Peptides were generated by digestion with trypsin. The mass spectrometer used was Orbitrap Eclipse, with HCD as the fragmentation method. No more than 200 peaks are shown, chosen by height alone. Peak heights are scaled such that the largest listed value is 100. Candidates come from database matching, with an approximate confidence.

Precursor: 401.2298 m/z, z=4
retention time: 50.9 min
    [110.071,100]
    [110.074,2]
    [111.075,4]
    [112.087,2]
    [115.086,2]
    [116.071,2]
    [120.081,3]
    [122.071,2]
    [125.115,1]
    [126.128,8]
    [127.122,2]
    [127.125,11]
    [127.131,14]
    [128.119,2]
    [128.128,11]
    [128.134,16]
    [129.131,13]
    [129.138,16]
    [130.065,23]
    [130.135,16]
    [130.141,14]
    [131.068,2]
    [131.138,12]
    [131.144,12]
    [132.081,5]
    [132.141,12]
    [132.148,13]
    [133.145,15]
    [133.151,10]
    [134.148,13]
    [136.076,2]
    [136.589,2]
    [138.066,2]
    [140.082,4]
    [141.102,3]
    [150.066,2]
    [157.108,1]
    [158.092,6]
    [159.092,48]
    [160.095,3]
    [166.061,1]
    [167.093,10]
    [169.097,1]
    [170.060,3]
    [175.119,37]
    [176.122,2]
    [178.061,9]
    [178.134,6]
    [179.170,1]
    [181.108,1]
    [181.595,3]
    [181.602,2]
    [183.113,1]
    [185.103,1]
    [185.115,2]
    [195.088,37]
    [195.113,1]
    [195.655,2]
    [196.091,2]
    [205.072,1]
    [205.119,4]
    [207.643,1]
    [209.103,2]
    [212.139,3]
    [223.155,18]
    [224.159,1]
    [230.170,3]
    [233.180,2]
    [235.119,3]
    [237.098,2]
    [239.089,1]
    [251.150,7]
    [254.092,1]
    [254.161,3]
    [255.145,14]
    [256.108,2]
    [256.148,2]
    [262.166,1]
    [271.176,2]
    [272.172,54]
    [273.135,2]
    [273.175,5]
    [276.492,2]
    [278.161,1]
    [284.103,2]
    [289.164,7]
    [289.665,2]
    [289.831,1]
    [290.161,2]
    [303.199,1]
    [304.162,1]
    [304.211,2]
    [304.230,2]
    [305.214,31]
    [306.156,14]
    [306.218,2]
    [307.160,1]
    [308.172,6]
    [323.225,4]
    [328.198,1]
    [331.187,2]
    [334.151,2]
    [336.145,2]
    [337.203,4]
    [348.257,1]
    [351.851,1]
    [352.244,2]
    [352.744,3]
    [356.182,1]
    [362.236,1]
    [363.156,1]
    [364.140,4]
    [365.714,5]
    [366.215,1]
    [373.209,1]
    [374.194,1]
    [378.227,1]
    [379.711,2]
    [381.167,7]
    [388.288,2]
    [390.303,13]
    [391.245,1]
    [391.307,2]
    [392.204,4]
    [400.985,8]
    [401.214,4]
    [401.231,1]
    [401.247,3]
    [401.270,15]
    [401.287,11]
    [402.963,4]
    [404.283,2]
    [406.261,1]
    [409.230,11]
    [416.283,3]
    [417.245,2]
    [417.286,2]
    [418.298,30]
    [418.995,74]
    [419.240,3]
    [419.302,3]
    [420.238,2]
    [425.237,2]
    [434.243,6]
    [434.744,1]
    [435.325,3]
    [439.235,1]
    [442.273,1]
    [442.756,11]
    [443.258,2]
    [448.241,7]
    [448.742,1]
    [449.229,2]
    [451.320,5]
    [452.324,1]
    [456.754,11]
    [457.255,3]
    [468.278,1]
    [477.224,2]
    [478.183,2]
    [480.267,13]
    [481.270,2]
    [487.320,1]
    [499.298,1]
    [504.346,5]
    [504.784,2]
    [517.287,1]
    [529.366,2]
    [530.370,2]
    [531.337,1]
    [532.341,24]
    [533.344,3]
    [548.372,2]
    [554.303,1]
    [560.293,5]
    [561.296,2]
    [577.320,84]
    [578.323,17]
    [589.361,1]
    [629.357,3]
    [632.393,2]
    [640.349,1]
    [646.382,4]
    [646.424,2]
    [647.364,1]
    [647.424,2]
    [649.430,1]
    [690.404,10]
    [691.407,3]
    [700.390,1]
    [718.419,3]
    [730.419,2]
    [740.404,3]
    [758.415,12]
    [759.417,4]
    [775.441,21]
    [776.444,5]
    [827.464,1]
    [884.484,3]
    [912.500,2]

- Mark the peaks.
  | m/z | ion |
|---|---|
| 175.12 | y1 +R |
| 272.17 | y2 +P |
| 136.59 | y2²⁺ |
| 409.23 | y3 +H |
| 205.12 | y3²⁺ |
| 480.27 | y4 +A |
| 577.32 | y5 +P |
| 289.16 | y5²⁺ |
| 690.40 | y6 +I |
| 827.46 | y7 +H |
| 276.49 | y7³⁺ |
| 884.48 | y8 +G |
| 418.30 | b1 +[TMTpro]-L |
| 532.34 | b2 +N |
| 718.42 | b3 +W |
| 775.44 | b4 +G |
| 912.50 | b5 +H |
| 456.75 | b5²⁺ |
| 157.11 | y1-H2O |
| 158.09 | y1-NH3 |
| 254.16 | y2-H2O |
| 255.15 | y2-NH3 |
| 392.20 | y3-NH3 |
| 560.29 | y5-NH3 |
| 758.42 | b4-NH3 |
| 448.24 | b5-NH3²⁺ |
| 504.78 | b6-NH3²⁺ |
| 390.30 | a1 |
| 504.35 | a2 |
| 401.23 | precursor⁴⁺ |
| 141.10 | int PA-CO |
| 167.09 | int GH-CO |
| 169.10 | int PA |
| 181.11 | int AH-CO |
| 195.09 | int GH |
| 209.10 | int AH |
| 223.16 | int HI-CO |
| 235.12 | int HP |
| 251.15 | int HI |
| 306.16 | int PAH |
| 308.17 | int GHI |
| 381.17 | int WGH |
| 419.24 | int HIPA |
| 110.07 | Imm-H |
| 112.09 | Imm-R-NH3 |
| 159.09 | Imm-W |
| 305.21 | cleaved tag |
| 126.13 | reporter |
| 127.12 | reporter |
| 127.13 | reporter |
| 127.13 | reporter |
| 128.13 | reporter |
| 128.13 | reporter |
| 129.13 | reporter |
| 129.14 | reporter |
| 130.14 | reporter |
| 130.14 | reporter |
| 131.14 | reporter |
| 131.14 | reporter |
| 132.14 | reporter |
| 132.15 | reporter |
| 133.15 | reporter |
| 133.15 | reporter |
| 134.15 | reporter |
| 111.08 | Imm-H M+1 |
| 160.10 | Imm-W M+1 |
| 176.12 | y1 M+1 |
| 196.09 | int GH M+1 |
| 224.16 | int HI-CO M+1 |
| 256.15 | y2-NH3 M+1 |
| 273.18 | y2 M+1 |
| 289.67 | y5²⁺ M+1 |
| 306.22 | cleaved tag M+1 |
| 307.16 | int PAH M+1 |
| 391.31 | a1 M+1 |
| 419.30 | b1 M+1 |
| 448.74 | b5-NH3²⁺ M+1 |
| 457.26 | b5²⁺ M+1 |
| 481.27 | y4 M+1 |
| 533.34 | b2 M+1 |
| 561.30 | y5-NH3 M+1 |
| 578.32 | y5 M+1 |
| 691.41 | y6 M+1 |
| 759.42 | b4-NH3 M+1 |
| 776.44 | b4 M+1 |

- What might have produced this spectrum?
  [TMTpro]-LNWGHIPAHPR
ID confidence: 99%

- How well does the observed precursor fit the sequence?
  The calculated value is m/z 401.2301, and the resulting error is -0.6 ppm.

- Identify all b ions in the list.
  b1, b2, b3, b4 and b5.

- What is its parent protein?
  Basement membrane-specific heparan sulfate proteoglycan core protein (Hspg2, Q05793), residues 442 to 452.